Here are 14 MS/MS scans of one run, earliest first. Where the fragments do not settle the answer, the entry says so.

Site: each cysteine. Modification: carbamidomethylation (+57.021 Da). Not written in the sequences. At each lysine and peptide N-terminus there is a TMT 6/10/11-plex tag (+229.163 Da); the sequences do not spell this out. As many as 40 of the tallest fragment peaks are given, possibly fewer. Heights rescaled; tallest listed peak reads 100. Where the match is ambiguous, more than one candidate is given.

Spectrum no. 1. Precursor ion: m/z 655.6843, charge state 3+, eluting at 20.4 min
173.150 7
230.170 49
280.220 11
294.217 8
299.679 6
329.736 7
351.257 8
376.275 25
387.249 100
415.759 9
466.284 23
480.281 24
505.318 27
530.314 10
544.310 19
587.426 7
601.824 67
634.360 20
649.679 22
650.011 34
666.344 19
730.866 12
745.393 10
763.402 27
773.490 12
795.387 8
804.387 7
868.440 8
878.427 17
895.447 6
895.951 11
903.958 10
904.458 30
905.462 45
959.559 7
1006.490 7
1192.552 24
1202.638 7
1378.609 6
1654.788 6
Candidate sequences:
1. KADGEQDEEEK (very high, 99%)
Mods: only the fixed ones
Chemical formula: C74[13C]12H140N17[15N]3O31
Cleavages seen: 10 of 10
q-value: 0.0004
Order not shown by the fragments: none
Peak assignments:
b3++ 387.249
b7++ 601.824
intact tag 230.170
precursor-NH3+++ 650.011
y4 763.402
y2 505.318
y1 376.275
b5++ 480.281
y8 1192.552
precursor-H2O+++ 649.679
y3 634.360
b6++ 544.310
b8++ 666.344
y5 878.427
b9++ 730.866
b3 773.490
y4-H2O 745.393
b4++ 415.759
b1++ 294.217
b10++ 795.387
b2++ 329.736
b5 959.559
b7 1202.638
y6 1006.490
b1 587.426
y10 1378.609

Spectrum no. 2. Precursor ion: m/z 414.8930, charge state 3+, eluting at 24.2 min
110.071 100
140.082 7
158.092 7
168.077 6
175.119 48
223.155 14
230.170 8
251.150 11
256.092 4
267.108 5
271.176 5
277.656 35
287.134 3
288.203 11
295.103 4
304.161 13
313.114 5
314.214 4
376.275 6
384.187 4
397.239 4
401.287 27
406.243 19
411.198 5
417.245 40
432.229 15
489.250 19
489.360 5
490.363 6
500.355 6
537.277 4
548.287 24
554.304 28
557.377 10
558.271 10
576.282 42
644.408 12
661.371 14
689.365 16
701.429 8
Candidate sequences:
1. SDGSLHIER (very high, 99%)
Mods: only the fixed ones
Chemical formula: C49[13C]4H88N15[15N]O18
Cleavages seen: 7 of 8
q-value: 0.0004
Order not shown by the fragments: S1-D2
Peak assignments:
H immonium 110.071
y1 175.119
b4 576.282
y3 417.245
y4++ 277.656
y4 554.304
a4 548.287
b3 489.250
b5 689.365
b2 432.229
internal LH-CO 223.155
a5 661.371
y2 304.161
internal LH 251.150
b4-H2O 558.271
intact tag 230.170
y1-NH3 158.092
y4-NH3 537.277
y2-NH3 287.134

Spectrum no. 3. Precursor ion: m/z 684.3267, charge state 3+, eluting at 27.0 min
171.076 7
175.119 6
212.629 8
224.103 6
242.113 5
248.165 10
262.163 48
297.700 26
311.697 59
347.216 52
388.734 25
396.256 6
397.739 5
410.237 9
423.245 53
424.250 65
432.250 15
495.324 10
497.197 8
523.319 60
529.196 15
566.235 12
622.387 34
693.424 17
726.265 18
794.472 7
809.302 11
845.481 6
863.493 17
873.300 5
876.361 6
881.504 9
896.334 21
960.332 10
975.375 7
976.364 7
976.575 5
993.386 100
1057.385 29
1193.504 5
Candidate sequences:
1. GHVVATSLPSM(ox)CGSCSR (very high, 99%)
Mods: oxidation on M11
Chemical formula: C79[13C]4H140N25[15N]O28S3
Cleavages seen: 12 of 16
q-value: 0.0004
Order not shown by the fragments: G1-H2, G13-S16
Peak assignments:
y9-CH4SO 993.386
b2 424.250
b3 523.319
b4++ 311.697
b5++ 347.216
b3++ 262.163
b4 622.387
y9 1057.385
b6-H2O++ 388.734
y8-CH4SO 896.334
y6 726.265
b5 693.424
b7-H2O 863.493
y9++ 529.196
b7-H2O++ 432.250
y5 566.235
y7-CH4SO 809.302
y8 960.332
a3 495.324
b7 881.504
y9-CH4SO++ 497.197
b2++ 212.629
b6 794.472
a2 396.256
y1 175.119
y7 873.300
y11-CH4SO 1193.504
b8-H2O 976.575
b6++ 397.739

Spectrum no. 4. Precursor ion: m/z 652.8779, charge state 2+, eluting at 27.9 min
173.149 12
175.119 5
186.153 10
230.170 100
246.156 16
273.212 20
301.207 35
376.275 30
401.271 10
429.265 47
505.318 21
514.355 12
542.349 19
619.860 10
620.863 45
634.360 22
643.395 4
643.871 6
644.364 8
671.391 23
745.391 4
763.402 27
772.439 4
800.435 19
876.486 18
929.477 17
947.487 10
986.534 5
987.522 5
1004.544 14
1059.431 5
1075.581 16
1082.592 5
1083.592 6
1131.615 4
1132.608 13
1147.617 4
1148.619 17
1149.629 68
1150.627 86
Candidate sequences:
1. AQIEEEK (low, 50%)
2. AQLEEEK (low, 50%)
The I/L forms fit the peaks equally well.
Peak assignments, assuming the first:
intact tag 230.170
b2 429.265
b1 301.207
y1 376.275
y4 763.402
b4 671.391
y3 634.360
y2 505.318
a1 273.212
b3 542.349
b5 800.435
y5 876.486
b6 929.477
y6 1004.544
a3 514.355
a2 401.271
precursor-NH3++ 644.364
precursor-H2O++ 643.871
y6-NH3 987.522
y6-H2O 986.534
a5 772.439
y4-H2O 745.391
a4 643.395

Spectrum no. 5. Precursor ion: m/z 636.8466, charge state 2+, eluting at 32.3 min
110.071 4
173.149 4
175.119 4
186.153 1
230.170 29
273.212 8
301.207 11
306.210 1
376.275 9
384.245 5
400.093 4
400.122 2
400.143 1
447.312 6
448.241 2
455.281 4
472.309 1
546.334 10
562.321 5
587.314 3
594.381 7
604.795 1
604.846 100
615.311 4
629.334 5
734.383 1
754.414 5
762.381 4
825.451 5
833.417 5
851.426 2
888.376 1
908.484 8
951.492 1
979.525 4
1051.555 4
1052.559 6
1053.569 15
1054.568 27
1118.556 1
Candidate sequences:
1. AM(ox)ACFAK (very high, 99%)
Mods: oxidation on M2
Chemical formula: C50[13C]8H95N11[15N]2O14S2
Cleavages seen: 6 of 6
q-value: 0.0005
Order not shown by the fragments: none
Peak assignments:
precursor-CH4SO++ 604.846
intact tag 230.170
b1 301.207
y1 376.275
a1 273.212
y6-CH4SO 908.484
y3 594.381
y2 447.312
b6-CH4SO 833.417
y4 754.414
y5 825.451
b2-CH4SO 384.245
b5-CH4SO 762.381
b3-CH4SO 455.281
b4-CH4SO 615.311
b2 448.241

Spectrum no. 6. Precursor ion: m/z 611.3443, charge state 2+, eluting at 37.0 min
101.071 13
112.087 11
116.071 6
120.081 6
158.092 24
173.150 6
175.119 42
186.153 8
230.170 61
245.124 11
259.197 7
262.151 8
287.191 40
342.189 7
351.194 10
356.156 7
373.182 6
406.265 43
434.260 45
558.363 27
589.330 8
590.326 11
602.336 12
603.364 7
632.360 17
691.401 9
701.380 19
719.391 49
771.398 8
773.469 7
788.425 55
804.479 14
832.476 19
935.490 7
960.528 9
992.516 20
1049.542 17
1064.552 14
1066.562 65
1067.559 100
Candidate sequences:
1. GFPTSLQSR (very high, 99%)
Mods: only the fixed ones
Chemical formula: C51[13C]4H89N14[15N]O16
Cleavages seen: 7 of 8
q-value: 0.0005
Order not shown by the fragments: P3-T4
Peak assignments:
intact tag 230.170
y7 788.425
b5 719.391
b2 434.260
a2 406.265
y1 175.119
b1 287.191
y1-NH3 158.092
b6 832.476
b5-H2O 701.380
b4 632.360
a6 804.479
Q immonium 101.071
precursor-H2O++ 602.336
y5 590.326
R-NH3 immonium 112.087
y2-NH3 245.124
a5 691.401
b7 960.528
y7-NH3 771.398
y2 262.151
y8 935.490
a1 259.197
F immonium 120.081
y3-NH3 373.182

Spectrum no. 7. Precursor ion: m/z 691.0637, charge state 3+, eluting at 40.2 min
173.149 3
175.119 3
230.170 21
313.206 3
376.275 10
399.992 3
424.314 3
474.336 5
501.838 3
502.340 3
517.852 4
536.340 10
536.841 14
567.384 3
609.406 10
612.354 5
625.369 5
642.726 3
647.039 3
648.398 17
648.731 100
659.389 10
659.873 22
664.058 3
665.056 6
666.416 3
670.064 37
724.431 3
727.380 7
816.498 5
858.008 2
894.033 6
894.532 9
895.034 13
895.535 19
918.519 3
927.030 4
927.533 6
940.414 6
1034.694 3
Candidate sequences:
1. M(ox)ALDDM(ox)VSTLKK (high, 90%)
Mods: oxidation on M1 and oxidation on M6
Chemical formula: C81[13C]12H162N17[15N]3O27S2
Cleavages seen: 4 of 11
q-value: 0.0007
Order not shown by the fragments: M1-M6, T9-K11
Peak assignments:
intact tag 230.170
y1 376.275
b5-CH4SO 727.380
b4-CH4SO 612.354
y4++ 474.336
y5++ 517.852
y6++ 567.384
y5 1034.694

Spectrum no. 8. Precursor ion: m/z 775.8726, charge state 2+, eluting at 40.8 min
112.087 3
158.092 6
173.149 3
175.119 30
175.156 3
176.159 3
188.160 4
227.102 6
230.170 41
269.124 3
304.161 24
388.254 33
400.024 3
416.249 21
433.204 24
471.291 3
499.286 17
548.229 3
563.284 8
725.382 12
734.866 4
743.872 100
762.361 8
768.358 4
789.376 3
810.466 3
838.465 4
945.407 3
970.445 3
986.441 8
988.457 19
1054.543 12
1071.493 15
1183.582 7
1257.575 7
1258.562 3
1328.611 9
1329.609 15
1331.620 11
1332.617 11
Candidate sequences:
1. WM(ox)PEITDEER (very high, 99%)
Mods: oxidation on M2
Chemical formula: C64[13C]4H104N15[15N]O23S
Cleavages seen: 7 of 9
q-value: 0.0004
Order not shown by the fragments: P3-E4, I5-T6
Peak assignments:
precursor-CH4SO++ 743.872
intact tag 230.170
a1 388.254
y1 175.119
y3 433.204
y2 304.161
b1 416.249
y8 988.457
b2-CH4SO 499.286
y9-CH4SO 1071.493
b7-CH4SO 1054.543
b4-CH4SO 725.382
b2 563.284
y6 762.361
b8-CH4SO 1183.582
y1-NH3 158.092
b5-CH4SO 838.465
R-NH3 immonium 112.087
y4 548.229
b4 789.376
y8-H2O 970.445

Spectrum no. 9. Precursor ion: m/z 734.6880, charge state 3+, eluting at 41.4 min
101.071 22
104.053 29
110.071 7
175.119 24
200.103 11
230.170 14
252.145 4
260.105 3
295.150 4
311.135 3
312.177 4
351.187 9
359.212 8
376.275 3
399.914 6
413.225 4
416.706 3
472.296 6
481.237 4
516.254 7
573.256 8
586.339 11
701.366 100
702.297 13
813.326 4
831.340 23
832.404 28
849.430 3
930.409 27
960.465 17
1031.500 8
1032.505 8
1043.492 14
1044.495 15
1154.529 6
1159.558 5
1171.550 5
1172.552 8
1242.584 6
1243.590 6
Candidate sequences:
1. ELNDMQAQLVEECTHR (very high, 99%)
Mods: only the fixed ones
Chemical formula: C87[13C]4H149N26[15N]O32S2
Cleavages seen: 15 of 15
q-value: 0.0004
Order not shown by the fragments: none
Peak assignments:
b4 701.366
M immonium 104.053
b5 832.404
y7 930.409
y1 175.119
y6 831.340
Q immonium 101.071
b6 960.465
y8 isotope 1044.495
y8 1043.492
intact tag 230.170
y5 702.297
b3 586.339
internal QA 200.103
b7 isotope 1032.505
b1 359.212
y4 573.256
y9 isotope 1172.552
b7 1031.500
H immonium 110.071
y10 isotope 1243.590
b2 472.296
y9-NH3 1154.529
y10 1242.584
b8 1159.558
y9 1171.550
y3 413.225
y2 312.177
y2-NH3 295.150
y6-H2O 813.326
internal MQ 260.105

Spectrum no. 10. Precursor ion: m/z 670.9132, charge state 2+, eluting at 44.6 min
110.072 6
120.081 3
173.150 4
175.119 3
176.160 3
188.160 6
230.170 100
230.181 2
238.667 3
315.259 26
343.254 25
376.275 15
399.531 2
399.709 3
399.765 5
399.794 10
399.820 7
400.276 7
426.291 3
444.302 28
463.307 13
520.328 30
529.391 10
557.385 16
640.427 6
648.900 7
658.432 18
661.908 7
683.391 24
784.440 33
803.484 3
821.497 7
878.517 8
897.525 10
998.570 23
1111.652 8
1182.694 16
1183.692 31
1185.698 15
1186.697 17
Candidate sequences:
1. LTITYGSK (very high, 99%)
Mods: only the fixed ones
Chemical formula: C56[13C]8H107N11[15N]2O17
Cleavages seen: 7 of 7
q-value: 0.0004
Order not shown by the fragments: none
Peak assignments:
intact tag 230.170
y5 784.440
y3 520.328
b2 444.302
a1 315.259
b1 343.254
y4 683.391
y7 998.570
b4 658.432
b3 557.385
y1 376.275
y2 463.307
a3 529.391
y6 897.525
b6 878.517
precursor-H2O++ 661.908
b5 821.497
b4-H2O 640.427
b5-H2O 803.484
b2-H2O 426.291

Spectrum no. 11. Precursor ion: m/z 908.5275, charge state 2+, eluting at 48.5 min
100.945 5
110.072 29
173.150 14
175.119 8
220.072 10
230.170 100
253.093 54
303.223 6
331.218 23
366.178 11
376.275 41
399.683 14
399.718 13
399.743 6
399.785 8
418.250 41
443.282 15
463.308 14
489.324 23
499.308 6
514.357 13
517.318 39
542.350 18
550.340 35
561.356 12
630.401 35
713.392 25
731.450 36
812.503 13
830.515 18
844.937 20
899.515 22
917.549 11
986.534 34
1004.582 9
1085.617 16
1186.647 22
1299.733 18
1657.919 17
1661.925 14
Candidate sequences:
1. TSVLTVSSVYSSK (very high, 99%)
Mods: only the fixed ones
Chemical formula: C75[13C]8H140N16[15N]2O26
Cleavages seen: 11 of 12
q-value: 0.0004
Order not shown by the fragments: V9-Y10
Peak assignments:
intact tag 230.170
y1 376.275
b2 418.250
b3 517.318
b5 731.450
b4 630.401
y3 550.340
y7 986.534
a3 489.324
b1 331.218
y9 1186.647
y10 1299.733
b6 830.515
y2 463.308
b6-H2O 812.503
b7 917.549
b8 1004.582
a1 303.223
b3-H2O 499.308

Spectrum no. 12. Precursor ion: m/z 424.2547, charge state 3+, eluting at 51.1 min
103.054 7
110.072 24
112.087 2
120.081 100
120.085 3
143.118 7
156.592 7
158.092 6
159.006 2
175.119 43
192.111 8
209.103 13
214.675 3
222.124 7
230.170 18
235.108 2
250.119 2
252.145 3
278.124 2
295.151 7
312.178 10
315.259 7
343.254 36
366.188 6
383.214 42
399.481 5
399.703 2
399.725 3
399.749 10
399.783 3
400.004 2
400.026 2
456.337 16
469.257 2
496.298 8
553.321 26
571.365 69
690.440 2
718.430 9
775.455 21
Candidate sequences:
1. LIDFGIAHR (very high, 99%)
Mods: only the fixed ones
Chemical formula: C56[13C]4H96N15[15N]O14
Cleavages seen: 8 of 8
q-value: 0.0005
Order not shown by the fragments: none
Peak assignments:
F immonium 120.081
b3 571.365
y1 175.119
y3 383.214
b1 343.254
y5 553.321
H immonium 110.072
b5 775.455
intact tag 230.170
b2 456.337
internal AH 209.103
y2 312.178
b4 718.430
y4 496.298
y3++ 192.111
a1 315.259
y2-NH3 295.151
y2++ 156.592
y1-NH3 158.092
y3-NH3 366.188
R-NH3 immonium 112.087
a4 690.440

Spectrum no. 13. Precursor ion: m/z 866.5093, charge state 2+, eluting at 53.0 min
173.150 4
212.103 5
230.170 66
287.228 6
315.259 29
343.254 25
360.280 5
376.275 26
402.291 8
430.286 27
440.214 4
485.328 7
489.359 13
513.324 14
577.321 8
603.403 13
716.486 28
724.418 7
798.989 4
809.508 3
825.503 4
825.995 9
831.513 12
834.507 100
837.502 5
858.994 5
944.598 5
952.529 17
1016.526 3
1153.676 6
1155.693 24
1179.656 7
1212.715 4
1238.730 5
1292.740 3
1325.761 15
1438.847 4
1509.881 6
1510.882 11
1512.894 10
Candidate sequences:
1. ISM(ox)PNIDLNLK (very high, 99%)
Mods: oxidation on M3
Chemical formula: C71[13C]8H136N16[15N]2O22S
Cleavages seen: 9 of 10
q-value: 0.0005
Order not shown by the fragments: P4-N5
Peak assignments:
precursor-CH4SO++ 834.507
intact tag 230.170
a1 315.259
y4 716.486
b2 430.286
y1 376.275
b1 343.254
y8 1155.693
b7-CH4SO 952.529
y10-CH4SO 1325.761
b3-CH4SO 513.324
y3 603.403
y2 489.359
y5 831.513
b3 577.321
a2 402.291
b5-CH4SO 724.418
b9-CH4SO 1179.656
y9-CH4SO 1238.730
b6-CH4SO 837.502
y6 944.598
internal PNID 440.214
b7 1016.526
b10-CH4SO 1292.740

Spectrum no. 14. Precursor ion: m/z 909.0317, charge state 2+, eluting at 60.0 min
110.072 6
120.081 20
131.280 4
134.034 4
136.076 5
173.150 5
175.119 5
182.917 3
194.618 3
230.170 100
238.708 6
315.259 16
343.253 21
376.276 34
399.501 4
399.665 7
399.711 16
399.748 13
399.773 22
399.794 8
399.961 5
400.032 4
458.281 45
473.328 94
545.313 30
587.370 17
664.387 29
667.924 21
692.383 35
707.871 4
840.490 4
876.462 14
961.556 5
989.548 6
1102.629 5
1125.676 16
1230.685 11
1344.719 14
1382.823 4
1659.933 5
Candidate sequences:
1. IDSFPSLLQNPK (very high, 99%)
Mods: only the fixed ones
Chemical formula: C78[13C]8H139N17[15N]2O23
Cleavages seen: 10 of 11
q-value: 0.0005
Order not shown by the fragments: P5-S6
Peak assignments:
intact tag 230.170
y2 473.328
b2 458.281
b4 692.383
y1 376.276
b3 545.313
a4 664.387
b1 343.253
F immonium 120.081
y3 587.370
y8 1125.676
a1 315.259
b10 1344.719
b6 876.462
b9 1230.685
b7 989.548
b8 1102.629
a7 961.556

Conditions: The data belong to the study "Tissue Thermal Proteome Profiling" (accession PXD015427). Sample species: Rattus norvegicus. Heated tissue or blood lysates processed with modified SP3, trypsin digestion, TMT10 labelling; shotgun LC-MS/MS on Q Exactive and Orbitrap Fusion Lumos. The protease used was trypsin. Tandem mass spectra were obtained by HCD.